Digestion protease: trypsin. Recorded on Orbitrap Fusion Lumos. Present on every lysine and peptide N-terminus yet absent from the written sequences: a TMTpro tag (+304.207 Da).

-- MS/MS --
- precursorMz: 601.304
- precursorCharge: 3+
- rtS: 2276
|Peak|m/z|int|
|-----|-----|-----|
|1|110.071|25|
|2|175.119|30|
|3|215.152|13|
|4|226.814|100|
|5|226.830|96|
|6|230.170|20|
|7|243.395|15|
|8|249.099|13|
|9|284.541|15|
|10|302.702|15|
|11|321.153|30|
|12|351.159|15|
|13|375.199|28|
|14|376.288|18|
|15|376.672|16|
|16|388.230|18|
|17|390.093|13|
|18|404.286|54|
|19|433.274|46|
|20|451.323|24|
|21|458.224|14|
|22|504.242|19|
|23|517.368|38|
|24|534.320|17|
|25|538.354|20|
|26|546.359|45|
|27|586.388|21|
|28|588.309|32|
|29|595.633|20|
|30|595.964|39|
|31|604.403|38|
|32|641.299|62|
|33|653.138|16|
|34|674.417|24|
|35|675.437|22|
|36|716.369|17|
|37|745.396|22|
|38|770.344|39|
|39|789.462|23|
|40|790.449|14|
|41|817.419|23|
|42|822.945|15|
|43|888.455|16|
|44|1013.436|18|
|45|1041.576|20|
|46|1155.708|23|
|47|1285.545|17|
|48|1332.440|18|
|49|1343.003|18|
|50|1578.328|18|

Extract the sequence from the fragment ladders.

Precursor m/z 601.304, charge 3+, neutral mass 1800.890 Da.

y series, reading in from the C-terminus, initial value water plus a proton (19.018):
y1 175.119: +156.101 = R
y3 375.199: +200.080 = a gap that fits A + E, or C + P (order open)
y4 504.242: +129.043 = E
y5 641.299: +137.057 = H
y6 770.344: +129.045 = E
y8 1013.436: +243.092 = a gap that fits D + Q, or E + N, or G + W (order open)
y(n) 1285.545: +272.109 = a gap of unknown composition
Last y -> MH+ (whole peptide): 516.35 = a gap that fits L/I + V, after taking off the terminal +304.21 (order open)

b series, N-terminal residue first, counted from a proton (1.007):
b1 404.286: +403.279 = V with the terminal +304.21
b2 517.368: +113.082 = L/I
b3 604.403: +87.035 = S
b4 675.437: +71.034 = A

Across the two ladders, b 675.437 to the complement of y 1013.436: 114.03 = N

Reading, N- to C-terminus: VLSAN(243.092 Da)EHE(200.080 Da)R (unresolved stretches are given as masses). L stands for leucine or isoleucine, which have the same mass.

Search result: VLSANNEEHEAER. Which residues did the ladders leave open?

NE weighs 243.086, for the gap of 243.092.
AE weighs 200.080, for the gap of 200.080.
The peptide's calculated mass is 1800.893 Da.

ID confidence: near certain
Peak labels: 110.071: imm. H; 175.119: y1; 321.153: y5++; 375.199: y3; 376.288: a1; 376.672: y6-H2O++; 404.286: b1; 504.242: y4; 517.368: b2; 586.388: b3-H2O; 595.633: precursor-NH3+++; 595.964: precursor-NH3+++ M+1; 604.403: b3; 641.299: y5; 675.437: b4; 770.344: y6; 1013.436: y8; 1285.545: y11